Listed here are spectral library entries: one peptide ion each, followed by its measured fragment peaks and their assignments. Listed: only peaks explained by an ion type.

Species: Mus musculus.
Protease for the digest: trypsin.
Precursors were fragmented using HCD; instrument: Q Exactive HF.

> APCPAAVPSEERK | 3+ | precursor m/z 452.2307
102.055:0.14 = E immonium
129.102:0.73 = y1-18
130.087:0.40 = y1-17
141.102:0.23 = a2
147.113:0.46 = y1
169.097:0.35 = b2
240.134:0.33 = int(PAA)
272.107:0.11 = b3
339.201:0.18 = int(PAAV)
343.143:0.15 = int(CPAA)
361.866:0.17 = y10(3+)
369.160:0.05 = b4
373.196:0.70 = y6(2+)
432.256:0.06 = y3
440.197:0.22 = b5
483.237:0.05 = a6
511.227:0.23 = b6
542.296:0.25 = y10(2+)
648.334:0.32 = y5
727.373:0.06 = y6-18
745.384:1.00 = y6
844.458:0.11 = y7
915.486:0.10 = y8
Probability correct: 99%